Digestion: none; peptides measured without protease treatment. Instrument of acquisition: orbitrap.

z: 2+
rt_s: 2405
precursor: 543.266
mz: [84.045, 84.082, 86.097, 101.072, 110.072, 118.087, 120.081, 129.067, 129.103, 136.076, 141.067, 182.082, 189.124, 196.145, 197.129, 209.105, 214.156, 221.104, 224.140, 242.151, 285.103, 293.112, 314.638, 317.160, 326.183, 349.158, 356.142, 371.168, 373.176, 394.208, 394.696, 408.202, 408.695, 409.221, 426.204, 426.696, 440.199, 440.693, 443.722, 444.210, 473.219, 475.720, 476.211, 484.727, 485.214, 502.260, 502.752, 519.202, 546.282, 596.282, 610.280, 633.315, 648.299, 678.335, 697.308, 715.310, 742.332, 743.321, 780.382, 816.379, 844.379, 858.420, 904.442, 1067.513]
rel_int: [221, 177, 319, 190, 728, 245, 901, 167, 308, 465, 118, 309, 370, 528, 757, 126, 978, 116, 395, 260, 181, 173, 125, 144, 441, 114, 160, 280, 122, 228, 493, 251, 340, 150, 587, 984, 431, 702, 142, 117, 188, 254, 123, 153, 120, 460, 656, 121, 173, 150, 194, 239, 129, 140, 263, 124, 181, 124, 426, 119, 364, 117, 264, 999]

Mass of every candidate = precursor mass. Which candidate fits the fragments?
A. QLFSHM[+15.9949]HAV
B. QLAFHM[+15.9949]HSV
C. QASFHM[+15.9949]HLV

Answer: A, QLFSHM[+15.9949]HAV. Matched ions (b and y): 10 for A, 4 for B and 3 for C.

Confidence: 0.99
Identified fragments: 118.09 y1 +V, 189.12 y2 +A, 326.18 y3 +H, 473.22 y4 +M[+15.9949], 610.28 y5 +H, 697.31 y6 +S, 349.16 y6++, 844.38 y7 +F, 242.15 b2 +QL, 484.73 b8++, 409.22 y4-CH4SO, 546.28 y5-CH4SO, 633.32 y6-CH4SO, 317.16 y6-CH4SO++, 780.38 y7-CH4SO, 224.14 b2-H2O, 596.28 b5-NH3, 742.33 b6-H2O, 743.32 b6-NH3, 440.20 b7-H2O++, 440.69 b7-NH3++, 904.44 b8-CH4SO, 475.72 b8-H2O++, 476.21 b8-NH3++, 101.07 a1, 214.16 a2, 209.11 int(HA), 285.10 int(HM[+15.9949]), 356.14 int(M[+15.9949]HA), 519.20 int(FSHM[+15.9949]), 84.05 Imm-Q-NH3, 86.10 Imm-L/I, 110.07 Imm-H, 120.08 Imm-F